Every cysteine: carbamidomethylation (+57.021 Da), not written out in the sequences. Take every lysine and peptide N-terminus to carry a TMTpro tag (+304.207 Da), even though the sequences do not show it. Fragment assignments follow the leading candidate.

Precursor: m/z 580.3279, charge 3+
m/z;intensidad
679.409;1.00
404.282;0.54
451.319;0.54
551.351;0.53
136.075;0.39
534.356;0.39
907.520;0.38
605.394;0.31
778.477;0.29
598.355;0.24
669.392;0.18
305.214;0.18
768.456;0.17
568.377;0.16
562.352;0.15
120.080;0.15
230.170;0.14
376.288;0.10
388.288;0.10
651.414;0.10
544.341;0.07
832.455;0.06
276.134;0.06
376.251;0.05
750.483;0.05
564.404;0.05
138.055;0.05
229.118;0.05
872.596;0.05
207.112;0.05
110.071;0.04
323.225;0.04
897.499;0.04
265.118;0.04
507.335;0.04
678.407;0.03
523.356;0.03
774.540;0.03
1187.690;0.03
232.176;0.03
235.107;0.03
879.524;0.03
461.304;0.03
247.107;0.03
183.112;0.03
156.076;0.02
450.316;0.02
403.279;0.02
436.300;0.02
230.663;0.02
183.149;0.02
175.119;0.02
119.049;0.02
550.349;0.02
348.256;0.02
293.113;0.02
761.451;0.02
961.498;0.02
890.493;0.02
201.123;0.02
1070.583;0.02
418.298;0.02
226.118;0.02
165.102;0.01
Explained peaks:
| m/z | ion |
|---|---|
| 451.319 | y1 +K |
| 598.355 | y2 +M[+15.9949] |
| 669.392 | y3 +A |
| 832.455 | y4 +Y |
| 961.498 | y5 +E |
| 404.282 | b1 +V |
| 551.351 | b2 +F |
| 679.409 | b3 +Q |
| 778.477 | b4 +V |
| 907.520 | b5 +E |
| 1070.583 | b6 +Y |
| 534.356 | y2-CH4SO |
| 605.394 | y3-CH4SO |
| 768.456 | y4-CH4SO |
| 897.499 | y5-CH4SO |
| 761.451 | b4-NH3 |
| 890.493 | b5-NH3 |
| 376.288 | a1 |
| 523.356 | a2 |
| 651.414 | a3 |
| 750.483 | a4 |
| 879.524 | a5 |
| 201.123 | int(VE-CO) |
| 207.112 | int(YA-CO) |
| 229.118 | int(VE) |
| 235.107 | int(YA) |
| 265.118 | int(EY-CO) |
| 276.134 | int(FQ) |
| 293.113 | int(EY) |
| 120.080 | imm(F) |
| 136.075 | imm(Y) |
| 305.214 | whole tag |
Ranked matches:
1. VFQVEYAM[+15.9949]K: 0.99
Modifications: oxidation on M8 | Elemental formula: C68[13C]14H129N13[15N]4O21S | Matched intensity: 81% | Backbone bonds with an ion: 8 of 8 | Observed mass: 1737.962 Da | Stretches of unproven order: none

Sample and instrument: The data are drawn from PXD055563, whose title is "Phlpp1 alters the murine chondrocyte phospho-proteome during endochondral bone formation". The material is from Mus musculus. Sample details: material: chondrocytes; extract: total protein (unenriched); fraction: 01. The protein sample was treated with trypsin for digestion. Acquisition instrument: Orbitrap Fusion Lumos.